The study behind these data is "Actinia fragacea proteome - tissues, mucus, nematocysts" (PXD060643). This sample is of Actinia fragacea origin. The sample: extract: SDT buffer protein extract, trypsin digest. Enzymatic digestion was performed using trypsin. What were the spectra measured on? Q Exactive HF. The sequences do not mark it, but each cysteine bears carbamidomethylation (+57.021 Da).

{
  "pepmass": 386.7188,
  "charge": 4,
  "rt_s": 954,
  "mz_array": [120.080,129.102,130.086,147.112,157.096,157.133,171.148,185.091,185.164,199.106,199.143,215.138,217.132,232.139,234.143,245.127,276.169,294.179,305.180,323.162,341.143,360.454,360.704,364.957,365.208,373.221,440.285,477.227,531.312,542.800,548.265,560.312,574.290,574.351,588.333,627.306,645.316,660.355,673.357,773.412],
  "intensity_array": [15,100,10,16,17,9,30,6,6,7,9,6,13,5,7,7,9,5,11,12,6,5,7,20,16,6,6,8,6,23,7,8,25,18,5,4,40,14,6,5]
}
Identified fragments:
147.11,y1 +K
234.14,y2 +S
305.18,y3 +A
477.23,y5 +GD
548.27,y6 +A
645.32,y7 +P
323.16,y7++
773.41,y8 +K
542.80,y11++ +PTI
364.96,y14++++ +PFK
185.09,b2 +SP
129.10,y1-H2O
130.09,y1-NH3
627.31,y7-H2O
157.10,a2
341.14,PAGD internal
373.22,PFK internal
440.29,KPTI internal
120.08,F immonium
365.21,y14++++ M+1
Top candidate: SPFKPTIKPAGDASK (confidence 99%)
PTMs: none
Formula: C70H114N18O21
Precursor error: +3.6 ppm
Matched intensity: 63%
Bond coverage: 10 of 14
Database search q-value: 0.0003